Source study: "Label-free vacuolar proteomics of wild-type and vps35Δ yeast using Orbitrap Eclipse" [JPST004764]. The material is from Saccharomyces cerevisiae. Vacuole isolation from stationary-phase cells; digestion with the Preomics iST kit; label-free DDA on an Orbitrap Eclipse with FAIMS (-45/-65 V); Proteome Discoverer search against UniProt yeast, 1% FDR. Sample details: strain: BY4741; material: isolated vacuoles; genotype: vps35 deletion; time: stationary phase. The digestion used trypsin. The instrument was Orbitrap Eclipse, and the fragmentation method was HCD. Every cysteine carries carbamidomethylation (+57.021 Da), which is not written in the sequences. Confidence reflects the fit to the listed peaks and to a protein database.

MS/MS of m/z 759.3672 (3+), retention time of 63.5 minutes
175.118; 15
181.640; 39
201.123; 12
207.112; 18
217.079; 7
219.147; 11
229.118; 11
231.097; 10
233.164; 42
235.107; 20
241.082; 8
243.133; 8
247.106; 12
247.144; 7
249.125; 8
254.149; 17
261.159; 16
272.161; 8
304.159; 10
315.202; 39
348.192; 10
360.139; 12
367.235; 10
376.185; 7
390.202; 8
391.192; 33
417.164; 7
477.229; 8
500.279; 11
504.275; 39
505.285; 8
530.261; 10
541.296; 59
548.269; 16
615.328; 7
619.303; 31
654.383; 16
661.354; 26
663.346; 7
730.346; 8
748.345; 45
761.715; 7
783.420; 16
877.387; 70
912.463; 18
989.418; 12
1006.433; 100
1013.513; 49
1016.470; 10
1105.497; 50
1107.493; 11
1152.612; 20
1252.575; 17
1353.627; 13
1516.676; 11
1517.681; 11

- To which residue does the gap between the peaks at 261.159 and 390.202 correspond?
  The gap amounts to 129.043; the matching residue is glutamate (E) at residue mass 129.043.

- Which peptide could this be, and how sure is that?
  FIESALVYTFVEEEDISER
Match probability: 99%
Could also be: nothing close

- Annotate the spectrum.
  175.118 = y_1+, 201.123 = IS internal, 217.079 = ES internal, 219.147 = FV-CO internal, 229.118 = VE internal, 233.164 = a_2+, 243.133 = IE internal, 247.144 = FV internal, 254.149 = SAL-H2O internal, 261.159 = b_2+, 272.161 = SAL internal, 304.159 = y_2+, 376.185 = FVE internal, 390.202 = b_3+, 391.192 = y_3+, 477.229 = b_4+, 504.275 = y_4+, 530.261 = b_5-H2O+, 548.269 = b_5+, 619.303 = y_5+, 661.354 = b_6+, 748.345 = y_6+, 877.387 = y_7+, 1006.433 = y_8+, 1105.497 = y_9+, 1252.575 = y_10+, 1516.676 = y_12+, 1517.681 = y_12+ M+1
Further peaks fit a co-eluting peptide: AYLEDFYNFVTEEIPEPAK (3+, m/z 759.03): 235.107 = b_2+, 315.202 = y_3+, 348.192 = b_3+, 541.296 = y_5+, 654.383 = y_6+, 783.420 = y_7+, 912.463 = y_8+, 1013.513 = y_9+